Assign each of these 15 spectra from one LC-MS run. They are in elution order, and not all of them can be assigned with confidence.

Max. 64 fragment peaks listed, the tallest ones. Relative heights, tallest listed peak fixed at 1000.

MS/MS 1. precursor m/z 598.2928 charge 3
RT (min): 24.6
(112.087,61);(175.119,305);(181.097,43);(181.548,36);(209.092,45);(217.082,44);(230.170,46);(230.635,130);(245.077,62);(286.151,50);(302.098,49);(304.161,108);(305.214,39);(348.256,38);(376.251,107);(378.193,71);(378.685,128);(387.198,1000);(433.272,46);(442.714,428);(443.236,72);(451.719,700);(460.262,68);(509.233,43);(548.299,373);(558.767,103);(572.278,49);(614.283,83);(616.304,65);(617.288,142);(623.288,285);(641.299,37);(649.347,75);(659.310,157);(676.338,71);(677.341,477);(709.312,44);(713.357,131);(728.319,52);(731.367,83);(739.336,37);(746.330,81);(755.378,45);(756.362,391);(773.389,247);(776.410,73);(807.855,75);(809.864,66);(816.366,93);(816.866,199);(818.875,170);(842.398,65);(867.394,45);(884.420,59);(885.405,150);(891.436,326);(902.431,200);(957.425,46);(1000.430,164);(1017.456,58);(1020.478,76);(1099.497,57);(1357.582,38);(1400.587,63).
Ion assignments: 175.12: y1+ | 304.16: y2+ | 460.26: y3+ | 230.64: y3++ | 676.34: y5+ | 773.39: y6+ | 387.20: y6++ | 902.43: y7+ | 451.72: y7++ | 1017.46: y8+ | 509.23: y8++ | 558.77: y9++ | 623.29: y10++ | 709.31: y12++ | 376.25: b1+ | 433.27: b2+ | 548.30: b3+ | 677.34: b4+ | 776.41: b5+ | 891.44: b6+ | 1020.48: b7+ | 286.15: y2-H2O+ | 443.24: y3-NH3+ | 572.28: y4-NH3+ | 659.31: y5-NH3+ | 755.38: y6-H2O+ | 756.36: y6-NH3+ | 378.19: y6-H2O++ | 378.69: y6-NH3++ | 884.42: y7-H2O+ | 885.41: y7-NH3+ | 442.71: y7-H2O++ | 1000.43: y8-NH3+ | 1099.50: y9-NH3+ | 614.28: y10-H2O++ | 1400.59: y12-NH3+ | 348.26: a1+ | 649.35: a4+ | 217.08: int SE | 245.08: int DE | 302.10: int GDE | 112.09: imm. R-NH3 | 305.21: tag ion
Candidate peptides: {"(tmtpro)-AGDEVDEPSERER": 0.99}

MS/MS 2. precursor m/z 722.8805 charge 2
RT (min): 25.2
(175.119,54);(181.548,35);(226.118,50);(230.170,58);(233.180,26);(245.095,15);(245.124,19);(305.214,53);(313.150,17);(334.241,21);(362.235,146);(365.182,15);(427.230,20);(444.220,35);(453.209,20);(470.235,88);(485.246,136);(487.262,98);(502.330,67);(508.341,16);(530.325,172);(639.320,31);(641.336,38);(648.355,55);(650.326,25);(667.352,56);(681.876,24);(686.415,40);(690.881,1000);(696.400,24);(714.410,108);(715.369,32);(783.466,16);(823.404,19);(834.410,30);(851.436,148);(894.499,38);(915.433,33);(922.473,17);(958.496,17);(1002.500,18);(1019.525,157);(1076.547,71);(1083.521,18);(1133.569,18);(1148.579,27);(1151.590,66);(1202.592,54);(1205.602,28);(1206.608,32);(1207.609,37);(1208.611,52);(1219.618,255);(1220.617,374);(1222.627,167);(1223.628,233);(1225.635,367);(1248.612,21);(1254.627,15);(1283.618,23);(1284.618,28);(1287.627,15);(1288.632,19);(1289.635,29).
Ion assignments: 175.12: y1+ | 487.26: y4+ | 915.43: y8+ | 1083.52: y10+ | 362.24: b1+ | 530.33: b3+ | 714.41: b5+ | 958.50: b7+ | 245.12: y2-NH3+ | 470.24: y4-NH3+ | 667.35: y6-CH4SO+ | 851.44: y8-CH4SO+ | 922.47: y9-CH4SO+ | 1019.53: y10-CH4SO+ | 696.40: b5-H2O+ | 894.50: b7-CH4SO+ | 334.24: a1+ | 502.33: a3+ | 686.42: a5+ | 690.88: prec-CH4SO++ | 305.21: tag ion
Candidate peptides: {"(tmtpro)-GPAPSPM(ox)PQSR": 0.99}

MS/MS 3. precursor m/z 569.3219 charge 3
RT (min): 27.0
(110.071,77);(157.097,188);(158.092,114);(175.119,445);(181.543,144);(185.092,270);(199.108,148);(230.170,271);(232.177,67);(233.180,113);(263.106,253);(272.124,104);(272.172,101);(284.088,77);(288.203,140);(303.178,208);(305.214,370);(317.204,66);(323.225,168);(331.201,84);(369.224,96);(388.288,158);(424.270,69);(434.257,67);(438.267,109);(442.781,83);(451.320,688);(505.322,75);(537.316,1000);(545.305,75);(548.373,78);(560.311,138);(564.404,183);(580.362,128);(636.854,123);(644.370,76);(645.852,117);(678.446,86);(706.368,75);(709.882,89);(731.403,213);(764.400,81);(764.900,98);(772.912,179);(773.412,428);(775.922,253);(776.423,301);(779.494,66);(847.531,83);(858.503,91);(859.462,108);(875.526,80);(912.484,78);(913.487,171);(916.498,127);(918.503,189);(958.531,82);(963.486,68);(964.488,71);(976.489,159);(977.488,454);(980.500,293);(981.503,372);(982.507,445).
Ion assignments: 175.12: y1+ | 288.20: y2+ | 545.31: y4+ | 644.37: y5+ | 731.40: y6+ | 859.46: y7+ | 958.53: y8+ | 636.85: y11++ | 434.26: b1+ | 645.85: b9++ | 709.88: b10++ | 158.09: y1-NH3+ | 305.21: tag ion
Candidate peptides: {"(tmtpro)-EGTRVQSVEQIR": 0.90}

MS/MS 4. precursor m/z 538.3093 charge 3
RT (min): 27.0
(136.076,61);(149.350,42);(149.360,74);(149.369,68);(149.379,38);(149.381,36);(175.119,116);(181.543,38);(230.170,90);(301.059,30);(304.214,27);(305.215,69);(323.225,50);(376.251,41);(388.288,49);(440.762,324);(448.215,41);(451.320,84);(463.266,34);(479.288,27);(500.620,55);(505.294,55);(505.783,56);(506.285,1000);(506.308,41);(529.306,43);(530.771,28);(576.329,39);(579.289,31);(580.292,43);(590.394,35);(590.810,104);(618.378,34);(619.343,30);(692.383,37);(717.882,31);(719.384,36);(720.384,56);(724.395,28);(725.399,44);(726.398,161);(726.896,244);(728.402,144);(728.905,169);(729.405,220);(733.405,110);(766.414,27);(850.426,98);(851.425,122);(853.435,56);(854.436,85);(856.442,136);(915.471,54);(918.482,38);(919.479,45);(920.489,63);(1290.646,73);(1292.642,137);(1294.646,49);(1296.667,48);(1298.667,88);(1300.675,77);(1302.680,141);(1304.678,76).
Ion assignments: 451.32: y1+ | 304.21: y2++ | 440.76: y5++ | 619.34: y8++ | 376.25: b1+ | 505.29: b2+ | 618.38: b3+ | 733.41: b4+ | 305.22: tag ion
Candidate peptides: {"(tmtpro)-AELDGSERK(tmtpro)": 0.90}

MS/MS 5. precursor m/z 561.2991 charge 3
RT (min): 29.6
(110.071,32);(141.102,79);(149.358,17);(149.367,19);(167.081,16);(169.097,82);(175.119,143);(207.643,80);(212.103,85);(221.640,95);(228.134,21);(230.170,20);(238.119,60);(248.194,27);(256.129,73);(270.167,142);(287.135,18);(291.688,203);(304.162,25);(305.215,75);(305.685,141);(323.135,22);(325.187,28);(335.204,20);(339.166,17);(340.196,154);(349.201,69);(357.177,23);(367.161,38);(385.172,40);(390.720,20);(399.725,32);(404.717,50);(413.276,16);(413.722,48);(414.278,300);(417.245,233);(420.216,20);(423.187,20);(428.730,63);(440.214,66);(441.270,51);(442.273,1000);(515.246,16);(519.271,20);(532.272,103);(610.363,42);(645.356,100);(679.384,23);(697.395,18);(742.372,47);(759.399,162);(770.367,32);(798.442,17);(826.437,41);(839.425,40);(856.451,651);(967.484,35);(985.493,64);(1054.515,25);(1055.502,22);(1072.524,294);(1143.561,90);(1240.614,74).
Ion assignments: 175.12: y1+ | 304.16: y2+ | 417.25: y3+ | 532.27: y4+ | 645.36: y5+ | 759.40: y6+ | 856.45: y7+ | 428.73: y7++ | 985.49: y8+ | 1072.52: y9+ | 1143.56: y10+ | 1240.61: y11+ | 442.27: b1+ | 221.64: b1++ | 270.17: b2++ | 610.36: b3+ | 305.69: b3++ | 697.40: b4+ | 349.20: b4++ | 826.44: b5+ | 413.72: b5++ | 519.27: b7++ | 287.14: y2-NH3+ | 515.25: y4-NH3+ | 742.37: y6-NH3+ | 839.43: y7-NH3+ | 420.22: y7-NH3++ | 967.48: y8-H2O+ | 1054.52: y9-H2O+ | 1055.50: y9-NH3+ | 679.38: b4-H2O+ | 340.20: b4-H2O++ | 404.72: b5-H2O++ | 414.28: a1+ | 798.44: a5+ | 141.10: int PA-CO | 169.10: int PA | 212.10: int PN | 228.13: int NL | 238.12: int PAS-H2O | 256.13: int PAS | 325.19: int PNL | 385.17: int PASE | 440.21: int PNLD | 110.07: imm. H | 305.22: tag ion
Candidate peptides: {"(tmtpro)-HPASEPNLDLER": 0.99}

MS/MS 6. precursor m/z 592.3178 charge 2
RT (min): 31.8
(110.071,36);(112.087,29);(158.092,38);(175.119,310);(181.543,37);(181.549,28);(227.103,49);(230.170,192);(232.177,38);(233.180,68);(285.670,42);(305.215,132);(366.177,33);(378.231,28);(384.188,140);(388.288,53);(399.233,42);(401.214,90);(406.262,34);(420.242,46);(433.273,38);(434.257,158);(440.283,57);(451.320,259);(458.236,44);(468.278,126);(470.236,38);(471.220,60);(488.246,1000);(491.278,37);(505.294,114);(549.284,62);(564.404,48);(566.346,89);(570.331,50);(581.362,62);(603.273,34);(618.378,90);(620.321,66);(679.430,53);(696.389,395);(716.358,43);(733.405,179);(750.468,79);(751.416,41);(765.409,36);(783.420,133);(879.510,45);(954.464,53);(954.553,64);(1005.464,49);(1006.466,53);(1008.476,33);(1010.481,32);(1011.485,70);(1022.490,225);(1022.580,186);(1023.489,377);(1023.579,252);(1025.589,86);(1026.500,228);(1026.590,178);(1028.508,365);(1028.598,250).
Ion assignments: 175.12: y1+ | 401.21: y3+ | 488.25: y4+ | 603.27: y5+ | 716.36: y6+ | 468.28: b1+ | 581.36: b2+ | 696.39: b3+ | 783.42: b4+ | 158.09: y1-NH3+ | 384.19: y3-NH3+ | 470.24: y4-H2O+ | 471.22: y4-NH3+ | 765.41: b4-H2O+ | 440.28: a1+ | 112.09: imm. R-NH3 | 305.22: tag ion
Candidate peptides: {"(tmtpro)-YLDSPER": 0.99}

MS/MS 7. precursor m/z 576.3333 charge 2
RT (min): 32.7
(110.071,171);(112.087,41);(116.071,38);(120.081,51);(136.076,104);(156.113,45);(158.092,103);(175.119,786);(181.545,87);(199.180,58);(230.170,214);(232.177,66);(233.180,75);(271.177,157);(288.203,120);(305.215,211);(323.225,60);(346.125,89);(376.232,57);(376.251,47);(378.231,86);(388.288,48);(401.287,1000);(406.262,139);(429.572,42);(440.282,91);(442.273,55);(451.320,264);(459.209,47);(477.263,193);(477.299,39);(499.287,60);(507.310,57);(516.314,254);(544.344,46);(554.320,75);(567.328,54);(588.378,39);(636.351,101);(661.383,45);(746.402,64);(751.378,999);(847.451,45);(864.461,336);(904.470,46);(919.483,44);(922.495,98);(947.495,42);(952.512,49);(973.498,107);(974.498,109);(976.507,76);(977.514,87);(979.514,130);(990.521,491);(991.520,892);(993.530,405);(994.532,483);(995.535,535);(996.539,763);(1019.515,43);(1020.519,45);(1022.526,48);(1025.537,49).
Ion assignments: 175.12: y1+ | 288.20: y2+ | 401.29: y3+ | 516.31: y4+ | 746.40: y6+ | 406.26: b1+ | 507.31: b2+ | 636.35: b3+ | 751.38: b4+ | 864.46: b5+ | 158.09: y1-NH3+ | 271.18: y2-NH3+ | 499.29: y4-NH3+ | 567.33: prec-H2O++ | 346.13: int TED | 459.21: int TEDI | 112.09: imm. R-NH3 | 305.22: tag ion
Candidate peptides: {"(tmtpro)-TTEDIIR": 0.99}

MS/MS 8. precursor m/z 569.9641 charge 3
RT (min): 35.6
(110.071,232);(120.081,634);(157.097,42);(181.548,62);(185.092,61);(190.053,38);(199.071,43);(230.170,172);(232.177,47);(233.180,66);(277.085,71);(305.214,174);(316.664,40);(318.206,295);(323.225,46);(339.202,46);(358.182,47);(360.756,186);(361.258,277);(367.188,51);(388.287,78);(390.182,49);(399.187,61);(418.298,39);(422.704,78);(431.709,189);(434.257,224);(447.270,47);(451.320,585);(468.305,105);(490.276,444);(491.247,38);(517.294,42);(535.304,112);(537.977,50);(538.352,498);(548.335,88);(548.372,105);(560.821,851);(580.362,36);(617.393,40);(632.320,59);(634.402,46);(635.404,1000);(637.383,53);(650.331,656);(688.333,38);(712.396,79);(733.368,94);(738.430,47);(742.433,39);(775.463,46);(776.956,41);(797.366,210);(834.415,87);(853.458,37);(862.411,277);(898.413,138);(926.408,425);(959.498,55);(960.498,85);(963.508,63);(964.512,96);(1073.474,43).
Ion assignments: 451.32: y1+ | 538.35: y2+ | 635.40: y3+ | 318.21: y3++ | 434.26: b1+ | 535.30: b2+ | 650.33: b3+ | 797.37: b4+ | 926.41: b5+ | 1073.47: b6+ | 617.39: y3-H2O+ | 517.29: b2-H2O+ | 632.32: b3-H2O+ | 733.37: b4-CH4SO+ | 862.41: b5-CH4SO+ | 898.41: a5+ | 157.10: int PS-CO | 185.09: int PS | 277.09: int M(ox)E | 120.08: imm. F | 305.21: tag ion
Candidate peptides: {"(tmtpro)-ETDM(ox)EFPSK(tmtpro)": 0.99}

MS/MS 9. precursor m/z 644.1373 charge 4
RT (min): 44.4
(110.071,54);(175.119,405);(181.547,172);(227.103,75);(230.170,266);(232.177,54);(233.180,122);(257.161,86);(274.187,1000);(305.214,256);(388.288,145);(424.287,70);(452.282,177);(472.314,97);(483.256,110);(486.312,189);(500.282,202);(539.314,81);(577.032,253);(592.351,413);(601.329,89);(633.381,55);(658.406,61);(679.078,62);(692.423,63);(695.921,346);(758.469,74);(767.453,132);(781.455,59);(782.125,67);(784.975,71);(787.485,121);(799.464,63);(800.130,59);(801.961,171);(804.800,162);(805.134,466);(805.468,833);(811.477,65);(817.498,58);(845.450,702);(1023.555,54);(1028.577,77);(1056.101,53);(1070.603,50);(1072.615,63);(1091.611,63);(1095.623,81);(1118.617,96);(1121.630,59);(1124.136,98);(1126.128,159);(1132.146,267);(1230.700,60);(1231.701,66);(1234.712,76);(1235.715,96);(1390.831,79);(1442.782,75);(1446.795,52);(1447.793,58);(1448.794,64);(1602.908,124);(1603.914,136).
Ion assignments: 175.12: y1+ | 274.19: y2+ | 500.28: y4+ | 601.33: y5+ | 845.45: y7+ | 1390.83: y9+ | 695.92: y9++ | 1602.91: y11+ | 801.96: y11++ | 679.08: y12+++ | 452.28: b1+ | 539.31: b2+ | 486.31: b3++ | 592.35: b5++ | 577.03: b7+++ | 658.41: b9+++ | 767.45: b12+++ | 257.16: y2-NH3+ | 483.26: y4-NH3+ | 424.29: a1+ | 227.10: int PE | 758.47: int K(tmtpro)PDL | 305.21: tag ion | 1603.91: y11+ 13C
Candidate peptides: {"(tmtpro)-FSK(tmtpro)PDLK(tmtpro)PFTPEVR": 0.99}

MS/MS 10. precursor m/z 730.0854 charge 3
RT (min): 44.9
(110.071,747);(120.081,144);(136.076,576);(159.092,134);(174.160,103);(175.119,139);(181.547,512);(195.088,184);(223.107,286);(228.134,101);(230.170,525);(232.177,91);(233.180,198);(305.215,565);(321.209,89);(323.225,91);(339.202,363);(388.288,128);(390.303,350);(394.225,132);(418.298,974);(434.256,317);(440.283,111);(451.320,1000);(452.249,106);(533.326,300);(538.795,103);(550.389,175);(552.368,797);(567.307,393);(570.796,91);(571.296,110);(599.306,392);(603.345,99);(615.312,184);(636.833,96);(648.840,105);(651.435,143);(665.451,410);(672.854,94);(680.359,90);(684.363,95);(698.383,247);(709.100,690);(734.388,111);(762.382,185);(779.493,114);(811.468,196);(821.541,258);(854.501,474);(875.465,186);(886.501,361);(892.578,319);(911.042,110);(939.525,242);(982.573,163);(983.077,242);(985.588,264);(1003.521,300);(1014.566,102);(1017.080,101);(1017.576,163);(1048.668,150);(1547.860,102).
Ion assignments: 451.32: y1+ | 552.37: y2+ | 665.45: y3+ | 821.54: y5+ | 892.58: y6+ | 1048.67: y8+ | 452.25: b1+ | 615.31: b2+ | 762.38: b3+ | 875.47: b4+ | 1003.52: b5+ | 570.80: b6++ | 599.31: b7++ | 648.84: b8++ | 684.36: b9++ | 698.38: b3-CH4SO+ | 811.47: b4-CH4SO+ | 939.53: b5-CH4SO+ | 734.39: a3+ | 228.13: int GVA | 110.07: imm. H | 120.08: imm. F | 136.08: imm. Y | 305.22: tag ion | 571.30: b6++ 13C
Candidate peptides: {"(tmtpro)-M(ox)YFIQHGVAGVITK(tmtpro)": 0.99}

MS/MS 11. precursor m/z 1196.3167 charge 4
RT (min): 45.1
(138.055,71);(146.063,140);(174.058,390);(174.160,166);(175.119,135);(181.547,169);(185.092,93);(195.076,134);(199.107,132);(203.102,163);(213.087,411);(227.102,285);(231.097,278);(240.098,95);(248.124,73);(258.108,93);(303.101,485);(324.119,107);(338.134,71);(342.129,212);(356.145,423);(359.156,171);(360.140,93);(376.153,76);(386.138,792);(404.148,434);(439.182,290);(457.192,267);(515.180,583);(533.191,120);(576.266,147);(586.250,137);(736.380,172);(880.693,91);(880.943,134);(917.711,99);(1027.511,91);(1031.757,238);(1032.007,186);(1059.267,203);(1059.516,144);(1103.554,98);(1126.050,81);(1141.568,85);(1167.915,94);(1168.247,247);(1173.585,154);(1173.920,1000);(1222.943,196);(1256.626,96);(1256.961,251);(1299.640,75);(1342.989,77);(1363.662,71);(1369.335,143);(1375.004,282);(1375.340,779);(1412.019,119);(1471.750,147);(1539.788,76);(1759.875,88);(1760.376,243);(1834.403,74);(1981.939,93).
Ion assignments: 175.12: y1+ | 1471.75: y9+ | 736.38: y9++ | 1759.88: y25++ | 1173.59: y25+++ | 174.06: b1+ | 303.10: b2+ | 404.15: b3+ | 533.19: b4+ | 386.14: b3-H2O+ | 515.18: b4-H2O+ | 146.06: a1+ | 376.15: a3+ | 338.13: int PEE-H2O | 342.13: int ETE-H2O | 356.15: int PEE | 359.16: int TEQ | 360.14: int ETE | 457.19: int PEET | 1760.38: y25++ 13C
Candidate peptides: {"(ac)-METEQPEETFPNTETNGEFGK(tmtpro)RPAEDMEEEQAFK(tmtpro)R": 0.60}

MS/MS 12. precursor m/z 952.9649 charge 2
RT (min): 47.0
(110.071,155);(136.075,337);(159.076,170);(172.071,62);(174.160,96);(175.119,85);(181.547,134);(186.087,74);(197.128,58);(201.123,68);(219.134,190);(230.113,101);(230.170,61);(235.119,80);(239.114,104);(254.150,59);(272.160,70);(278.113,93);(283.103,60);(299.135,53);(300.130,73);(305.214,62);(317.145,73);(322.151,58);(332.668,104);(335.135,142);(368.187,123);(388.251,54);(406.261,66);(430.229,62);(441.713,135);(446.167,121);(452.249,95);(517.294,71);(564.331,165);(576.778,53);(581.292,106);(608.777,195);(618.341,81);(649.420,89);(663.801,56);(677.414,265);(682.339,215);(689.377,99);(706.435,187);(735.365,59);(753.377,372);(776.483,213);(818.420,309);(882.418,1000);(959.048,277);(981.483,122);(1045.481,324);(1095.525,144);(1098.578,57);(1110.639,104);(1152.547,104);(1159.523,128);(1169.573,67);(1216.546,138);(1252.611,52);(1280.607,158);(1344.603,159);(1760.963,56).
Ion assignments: 219.13: y2+ | 689.38: y7+ | 1152.55: y11+ | 452.25: b1+ | 581.29: b2+ | 682.34: b3+ | 753.38: b4+ | 882.42: b5+ | 1045.48: b6+ | 1159.52: b7+ | 1216.55: b8+ | 1344.60: b9+ | 201.12: y2-H2O+ | 272.16: y3-H2O+ | 430.23: y5-H2O+ | 517.29: b2-CH4SO+ | 618.34: b3-CH4SO+ | 735.37: b4-H2O+ | 818.42: b5-CH4SO+ | 981.48: b6-CH4SO+ | 1095.53: b7-CH4SO+ | 1280.61: b9-CH4SO+ | 159.08: int TG | 172.07: int NG | 186.09: int GQ | 230.11: int TGA | 278.11: int YN | 300.13: int NGQ | 317.15: int TGAS | 335.14: int YNG | 136.08: imm. Y | 305.21: tag ion
Candidate peptides: {"(tmtpro)-M(ox)ETAEYNGQITGASL": 0.99}

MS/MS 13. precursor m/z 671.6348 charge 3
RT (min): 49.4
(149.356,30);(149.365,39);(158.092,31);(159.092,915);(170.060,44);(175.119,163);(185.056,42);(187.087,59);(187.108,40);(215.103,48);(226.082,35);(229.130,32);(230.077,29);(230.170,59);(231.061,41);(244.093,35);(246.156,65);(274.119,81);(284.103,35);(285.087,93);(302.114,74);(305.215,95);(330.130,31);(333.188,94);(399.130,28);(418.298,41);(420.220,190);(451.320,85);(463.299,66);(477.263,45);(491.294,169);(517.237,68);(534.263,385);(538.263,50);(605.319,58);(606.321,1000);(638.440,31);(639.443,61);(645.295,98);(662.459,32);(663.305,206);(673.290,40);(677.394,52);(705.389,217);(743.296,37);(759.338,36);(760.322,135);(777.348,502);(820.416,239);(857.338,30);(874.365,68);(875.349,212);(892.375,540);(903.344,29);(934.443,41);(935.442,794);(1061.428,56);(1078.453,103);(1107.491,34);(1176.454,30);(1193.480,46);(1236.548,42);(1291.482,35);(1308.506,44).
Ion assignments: 175.12: y1+ | 246.16: y2+ | 333.19: y3+ | 420.22: y4+ | 534.26: y5+ | 663.31: y6+ | 777.35: y7+ | 892.38: y8+ | 1078.45: y9+ | 1193.48: y10+ | 1308.51: y11+ | 491.29: b1+ | 606.32: b2+ | 705.39: b3+ | 820.42: b4+ | 935.44: b5+ | 1236.55: b7+ | 158.09: y1-NH3+ | 229.13: y2-NH3+ | 517.24: y5-NH3+ | 645.30: y6-H2O+ | 759.34: y7-H2O+ | 760.32: y7-NH3+ | 874.37: y8-H2O+ | 875.35: y8-NH3+ | 1061.43: y9-NH3+ | 1176.45: y10-NH3+ | 1291.48: y11-NH3+ | 463.30: a1+ | 677.39: a3+ | 187.11: int DV-CO | 215.10: int DV | 226.08: int NE-H2O | 230.08: int DN | 231.06: int DD | 244.09: int NE | 274.12: int DW-CO | 302.11: int DW | 330.13: int DVD | 159.09: imm. W | 305.22: tag ion
Candidate peptides: {"(tmtpro)-WDVDDWDNENSSAR": 0.99}

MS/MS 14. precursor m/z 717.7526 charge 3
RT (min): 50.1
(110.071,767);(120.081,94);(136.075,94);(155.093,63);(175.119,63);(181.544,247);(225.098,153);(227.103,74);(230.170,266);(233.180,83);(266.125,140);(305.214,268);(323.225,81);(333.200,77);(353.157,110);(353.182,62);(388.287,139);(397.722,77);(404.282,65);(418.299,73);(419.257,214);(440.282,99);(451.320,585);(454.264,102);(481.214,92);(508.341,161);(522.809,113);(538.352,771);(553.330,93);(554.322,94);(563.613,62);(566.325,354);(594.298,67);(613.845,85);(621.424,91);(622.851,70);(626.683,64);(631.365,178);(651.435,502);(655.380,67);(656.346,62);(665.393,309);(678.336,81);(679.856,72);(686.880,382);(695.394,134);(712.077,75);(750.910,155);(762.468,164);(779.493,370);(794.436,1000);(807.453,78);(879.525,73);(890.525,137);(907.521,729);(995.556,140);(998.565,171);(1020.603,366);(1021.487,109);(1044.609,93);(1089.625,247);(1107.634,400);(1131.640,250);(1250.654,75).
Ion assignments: 451.32: y1+ | 538.35: y2+ | 651.44: y3+ | 779.49: y4+ | 1044.61: y6+ | 522.81: y6++ | 1131.64: y7+ | 419.26: b1+ | 566.33: b2+ | 665.39: b3+ | 794.44: b4+ | 907.52: b5+ | 1020.60: b6+ | 1107.63: b7+ | 622.85: b8++ | 686.88: b9++ | 750.91: b10++ | 807.45: b11++ | 762.47: y4-NH3+ | 890.53: y5-NH3+ | 1089.63: b7-H2O+ | 613.85: b8-H2O++ | 879.53: a5+ | 712.08: prec-NH3+++ | 225.10: int SH | 266.13: int HQ | 353.16: int SHQ | 481.21: int SHQQ | 110.07: imm. H | 120.08: imm. F | 305.21: tag ion
Candidate peptides: {"(tmtpro)-NFVELISHQQLSK(tmtpro)": 0.99}

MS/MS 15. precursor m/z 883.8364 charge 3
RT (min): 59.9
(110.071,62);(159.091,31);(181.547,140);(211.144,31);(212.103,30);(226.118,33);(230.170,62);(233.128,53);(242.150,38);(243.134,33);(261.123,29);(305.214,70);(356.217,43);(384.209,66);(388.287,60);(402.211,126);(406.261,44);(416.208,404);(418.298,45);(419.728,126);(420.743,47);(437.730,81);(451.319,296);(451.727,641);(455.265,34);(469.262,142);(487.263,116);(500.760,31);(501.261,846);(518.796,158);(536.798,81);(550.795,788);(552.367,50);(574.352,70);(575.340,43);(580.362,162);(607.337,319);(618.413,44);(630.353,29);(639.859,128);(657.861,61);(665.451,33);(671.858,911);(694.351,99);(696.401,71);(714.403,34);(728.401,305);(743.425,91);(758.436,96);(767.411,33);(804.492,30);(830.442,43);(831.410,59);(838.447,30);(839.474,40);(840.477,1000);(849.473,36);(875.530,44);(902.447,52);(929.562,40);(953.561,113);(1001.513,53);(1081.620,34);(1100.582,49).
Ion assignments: 451.32: y1+ | 580.36: y2+ | 743.43: y3+ | 840.48: y4+ | 420.74: y4++ | 953.56: y5+ | 1081.62: y6+ | 694.35: b4+ | 831.41: b5+ | 416.21: b5++ | 902.45: b6+ | 451.73: b6++ | 1001.51: b7+ | 501.26: b7++ | 1100.58: b8+ | 550.80: b8++ | 607.34: b9++ | 671.86: b10++ | 728.40: b11++ | 630.35: b4-CH4SO+ | 767.41: b5-CH4SO+ | 838.45: b6-CH4SO+ | 211.14: int IP | 233.13: int PY-CO | 242.15: int LQ | 243.13: int LE | 261.12: int PY | 356.22: int LEL | 110.07: imm. H | 305.21: tag ion
Candidate peptides: {"(tmtpro)-NM(ox)GAHAVVLELLQIPYEK(tmtpro)": 0.99}

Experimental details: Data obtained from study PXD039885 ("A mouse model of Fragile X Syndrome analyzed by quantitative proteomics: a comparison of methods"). The sample was taken from Mus musculus. Sample conditions: material: cerebellum; tmt mix: wild type and Fmr1 knockout. Digested with trypsin. Acquisition details: instrument Orbitrap Eclipse, fragmentation HCD.